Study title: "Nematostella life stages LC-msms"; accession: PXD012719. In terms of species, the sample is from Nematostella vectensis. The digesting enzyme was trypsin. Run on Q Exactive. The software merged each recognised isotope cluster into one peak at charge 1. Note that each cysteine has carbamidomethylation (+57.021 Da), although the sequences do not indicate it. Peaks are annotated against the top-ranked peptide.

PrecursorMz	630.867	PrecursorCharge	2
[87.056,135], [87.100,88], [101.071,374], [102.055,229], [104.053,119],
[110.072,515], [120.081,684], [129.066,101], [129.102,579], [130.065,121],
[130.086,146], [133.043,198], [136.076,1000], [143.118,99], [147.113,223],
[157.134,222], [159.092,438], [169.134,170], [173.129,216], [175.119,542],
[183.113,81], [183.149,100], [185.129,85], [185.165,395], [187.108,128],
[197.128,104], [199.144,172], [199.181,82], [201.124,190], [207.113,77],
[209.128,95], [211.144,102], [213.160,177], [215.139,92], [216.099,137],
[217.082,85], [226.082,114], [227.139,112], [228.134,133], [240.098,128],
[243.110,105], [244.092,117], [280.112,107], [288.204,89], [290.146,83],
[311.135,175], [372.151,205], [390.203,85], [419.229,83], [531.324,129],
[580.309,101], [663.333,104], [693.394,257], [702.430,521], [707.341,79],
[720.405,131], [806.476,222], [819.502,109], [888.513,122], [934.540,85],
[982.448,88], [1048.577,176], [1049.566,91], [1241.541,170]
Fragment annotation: y1 175.119, y2 288.204, y4 580.309, y5 693.394, y6 806.476, y7 934.540, y8 1048.577, b2 213.160, a2 185.165, imm. N 87.056, imm. Q 101.071, imm. E 102.055, imm. Y 136.076
Likeliest peptide: VLNQLLEYLR
Conf.: 99%
Other candidates: none
Modified residues: none; Theoretical neutral mass: 1259.7238 Da; Matched intensity: 31%; Bonds covered: 7 of 9; Organism: Nematostella vectensis; Order not shown by the fragments: V1-L2, E7-Y8